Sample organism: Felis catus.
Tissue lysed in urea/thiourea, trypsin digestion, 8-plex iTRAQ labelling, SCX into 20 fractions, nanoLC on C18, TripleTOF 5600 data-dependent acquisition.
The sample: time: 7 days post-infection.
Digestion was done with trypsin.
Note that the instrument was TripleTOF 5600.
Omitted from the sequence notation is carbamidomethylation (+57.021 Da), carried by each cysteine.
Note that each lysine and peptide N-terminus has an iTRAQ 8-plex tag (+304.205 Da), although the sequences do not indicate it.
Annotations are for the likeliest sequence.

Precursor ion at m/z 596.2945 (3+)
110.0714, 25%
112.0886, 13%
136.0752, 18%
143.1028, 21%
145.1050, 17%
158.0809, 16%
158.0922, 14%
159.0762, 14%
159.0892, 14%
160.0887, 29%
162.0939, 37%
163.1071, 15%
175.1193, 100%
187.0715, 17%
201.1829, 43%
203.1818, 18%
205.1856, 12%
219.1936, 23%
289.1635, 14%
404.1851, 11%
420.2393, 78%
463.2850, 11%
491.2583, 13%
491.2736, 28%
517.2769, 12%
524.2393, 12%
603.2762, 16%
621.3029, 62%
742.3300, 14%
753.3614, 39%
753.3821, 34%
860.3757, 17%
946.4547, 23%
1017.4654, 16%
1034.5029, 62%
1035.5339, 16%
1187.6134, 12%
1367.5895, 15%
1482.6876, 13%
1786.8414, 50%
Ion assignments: {"112.0886": "immonium R-NH3", "158.0922": "y1-NH3", "159.0762": "int. DA-CO", "175.1193": "y1", "187.0715": "int. DA", "420.2393": "b1", "463.2850": "a2", "491.2736": "b2", "524.2393": "y4", "621.3029": "y5", "753.3821": "b4", "946.4547": "y8-NH3", "1017.4654": "y9-NH3", "1034.5029": "y9"}
Call: DAFDAGERPSFDR
Confidence: almost certain
Could also be: n/a
PTMs: only the fixed ones
Formula: C70[13C]7H115N22[15N]O26
Calculated mass: 1785.8589 Da
Backbone bonds with an ion: 6 of 12
Species: Felis catus
Observed mass: 1785.862 Da